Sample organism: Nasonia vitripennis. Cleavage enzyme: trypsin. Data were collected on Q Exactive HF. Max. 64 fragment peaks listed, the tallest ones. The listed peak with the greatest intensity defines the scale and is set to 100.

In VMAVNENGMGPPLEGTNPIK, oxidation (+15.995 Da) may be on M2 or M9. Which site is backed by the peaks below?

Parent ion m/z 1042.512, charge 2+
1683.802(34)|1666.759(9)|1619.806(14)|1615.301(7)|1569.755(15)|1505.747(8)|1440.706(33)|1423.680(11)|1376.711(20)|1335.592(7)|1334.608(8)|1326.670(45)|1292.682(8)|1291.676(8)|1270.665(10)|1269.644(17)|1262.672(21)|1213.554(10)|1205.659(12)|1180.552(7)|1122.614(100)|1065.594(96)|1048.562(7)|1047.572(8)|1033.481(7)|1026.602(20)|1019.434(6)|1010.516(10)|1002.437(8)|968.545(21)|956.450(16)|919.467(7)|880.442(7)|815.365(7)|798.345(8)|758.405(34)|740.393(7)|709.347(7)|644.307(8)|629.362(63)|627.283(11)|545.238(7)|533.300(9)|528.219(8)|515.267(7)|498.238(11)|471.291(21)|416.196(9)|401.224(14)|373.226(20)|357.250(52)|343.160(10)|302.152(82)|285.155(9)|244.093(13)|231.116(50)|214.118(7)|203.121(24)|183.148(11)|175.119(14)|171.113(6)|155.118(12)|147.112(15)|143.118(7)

Result: site M9, VMAVNENGM[Oxidation]GPPLEGTNPIK. Agreement with b2 at 231.116, b3 at 302.152 and y13 at 1326.670 is found for M9 but not for M2.

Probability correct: 0.99
Ions assigned:
- 1122.614: y11
- 1065.594: y10
- 302.152: b3
- 629.362: y6
- 357.250: y3
- 231.116: b2
- 1326.670: y13
- 758.405: y7
- 1683.802: y16
- 1440.706: y14
- 203.121: a2
- 968.545: y9
- 1262.672: y13-CH4SO
- 471.291: y4
- 373.226: a4
- 1376.711: y14-CH4SO
- 1269.644: y12
- 1569.755: y15
- 147.112: y1
- 1619.806: y16-CH4SO
- 401.224: b4
- 244.093: internal-NE
- 1205.659: y12-CH4SO
- 627.283: b6-NH3
- 498.238: b5-NH3
- 1423.680: y14-NH3
- 1010.516: prec-CH4SO²⁺
- 343.160: internal-VNE
- 533.300: y10²⁺
- 285.155: internal-AVN
- 416.196: internal-MAVN
- 1666.759: y16-NH3
- 798.345: b8-NH3
- 644.307: b6
- 1047.572: y10-H2O
- 740.393: y7-H2O
- 1048.562: y10-NH3
- 515.267: b5
- 143.118: internal-AV-CO
- 815.365: b8
- 214.118: internal-VN
- 1019.434: b10
- 171.113: internal-AV